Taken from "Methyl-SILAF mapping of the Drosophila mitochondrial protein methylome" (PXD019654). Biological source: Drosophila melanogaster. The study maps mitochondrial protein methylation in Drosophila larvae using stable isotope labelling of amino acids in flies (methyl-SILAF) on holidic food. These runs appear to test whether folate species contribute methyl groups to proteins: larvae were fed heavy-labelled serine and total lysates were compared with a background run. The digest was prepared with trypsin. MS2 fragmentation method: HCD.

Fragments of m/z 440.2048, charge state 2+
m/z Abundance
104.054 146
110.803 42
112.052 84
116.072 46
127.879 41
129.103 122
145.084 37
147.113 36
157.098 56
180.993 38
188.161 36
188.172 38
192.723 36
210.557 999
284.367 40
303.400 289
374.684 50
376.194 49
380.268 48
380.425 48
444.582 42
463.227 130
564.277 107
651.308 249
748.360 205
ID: MPSTSGSGR - very strong
Modified residues: none
Elemental formula: C33H58N12O14S
Share of listed intensity explained: 31%
Cleavages seen: 5 of 8
Taxon: Drosophila melanogaster
Stretches of unproven order: G6-R9
Peaks accounted for: 376.194 y4; 463.227 y5; 564.277 y6; 651.308 y7; 748.360 y8; 374.684 y8++; 104.054 immonium M